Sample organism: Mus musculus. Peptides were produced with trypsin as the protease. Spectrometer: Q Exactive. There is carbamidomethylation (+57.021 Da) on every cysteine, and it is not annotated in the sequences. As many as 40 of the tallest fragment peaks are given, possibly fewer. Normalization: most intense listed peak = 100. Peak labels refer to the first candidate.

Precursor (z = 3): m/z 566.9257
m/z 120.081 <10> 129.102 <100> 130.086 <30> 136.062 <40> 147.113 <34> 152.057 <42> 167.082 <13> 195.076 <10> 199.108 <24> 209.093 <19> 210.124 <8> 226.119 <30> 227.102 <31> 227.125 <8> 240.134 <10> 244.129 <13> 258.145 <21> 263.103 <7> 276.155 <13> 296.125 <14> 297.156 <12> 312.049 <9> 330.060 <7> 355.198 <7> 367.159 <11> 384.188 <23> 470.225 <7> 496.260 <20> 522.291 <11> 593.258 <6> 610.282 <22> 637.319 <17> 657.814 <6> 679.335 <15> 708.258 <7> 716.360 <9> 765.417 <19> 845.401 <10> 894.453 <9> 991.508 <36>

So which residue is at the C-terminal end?
K, lysine.

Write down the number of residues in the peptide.
14 residues in total.

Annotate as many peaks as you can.
120.081 → Imm-F
129.102 → y1-H2O
130.086 → y1-NH3
147.113 → y1
226.119 → b2-H2O
227.102 → b2-NH3
244.129 → b2
258.145 → y2-H2O
263.103 → DF internal
276.155 → y2
297.156 → b3-H2O
355.198 → PEK internal
384.188 → b4-H3PO4
470.225 → PEKD internal
496.260 → y8 2+
522.291 → y4
610.282 → b6-H3PO4
637.319 → y5
679.335 → y12-H3PO4 2+
708.258 → b6
716.360 → PEKDFV internal
765.417 → y6
894.453 → y7
991.508 → y8

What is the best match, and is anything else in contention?
DKAS(+79.97)PEPEKDFVEK
Estimated confidence: confident

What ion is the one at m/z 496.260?
The signal at m/z 496.260 is annotated y8 2+: the last 8 residues (PEKDFVEK), charge 2+.

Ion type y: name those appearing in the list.
y1, y2, y4, y5, y6, y7 and y8.

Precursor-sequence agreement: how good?
The calculated m/z is 566.9256, so the error is +0.2 ppm.